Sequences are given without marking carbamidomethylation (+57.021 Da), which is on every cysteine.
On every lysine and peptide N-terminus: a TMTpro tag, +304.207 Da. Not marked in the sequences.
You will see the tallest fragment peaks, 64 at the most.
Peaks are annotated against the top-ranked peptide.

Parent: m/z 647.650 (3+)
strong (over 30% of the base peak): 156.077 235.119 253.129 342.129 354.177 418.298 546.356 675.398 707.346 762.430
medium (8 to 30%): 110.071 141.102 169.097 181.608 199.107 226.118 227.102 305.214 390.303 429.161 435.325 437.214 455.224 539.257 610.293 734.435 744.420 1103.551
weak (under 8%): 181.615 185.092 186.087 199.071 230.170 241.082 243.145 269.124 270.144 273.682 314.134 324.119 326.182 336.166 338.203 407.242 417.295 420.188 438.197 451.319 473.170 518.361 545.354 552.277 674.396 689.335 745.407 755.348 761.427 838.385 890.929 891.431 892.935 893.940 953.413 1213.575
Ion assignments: 110.07: imm(H) | 141.10: internal PA-CO | 156.08: y1 | 169.10: internal PA | 185.09: internal SP | 186.09: internal GQ | 199.11: internal TP | 226.12: internal PAG | 227.10: internal PE | 235.12: y2-H2O | 253.13: y2 | 305.21: cleaved tag | 314.13: internal ESP | 324.12: internal PED-H2O | 336.17: y3-H2O | 342.13: internal PED | 354.18: y3 | 390.30: a1 | 418.30: b1 | 429.16: internal SPED | 455.22: internal PAGQT | 473.17: internal PEDM | 518.36: a2 | 539.26: y5 | 546.36: b2 | 552.28: internal PAGQTP | 610.29: y6 | 675.40: b3 | 689.34: y7-H2O | 707.35: y7 | 734.44: a4 | 744.42: b4-H2O | 745.41: b4-NH3 | 762.43: b4 | 838.39: y8 | 953.41: y9 | 1103.55: b7
Putative IDs:
1) LQESPEDMPAGQTPH [confident]
Formula: C76[13C]7H130N20[15N]2O29S | Calculated monoisotopic mass: 1939.9270 Da | Cleavages seen: 12 of 14 | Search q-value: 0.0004 | Organism: Homo sapiens

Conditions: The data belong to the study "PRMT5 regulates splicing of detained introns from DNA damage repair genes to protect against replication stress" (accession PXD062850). The sample comes from Homo sapiens. Sample details: material: Merkel cell carcinoma cells. Proteolysis was carried out with trypsin. Fragment spectra were generated by HCD and measured on Orbitrap Eclipse.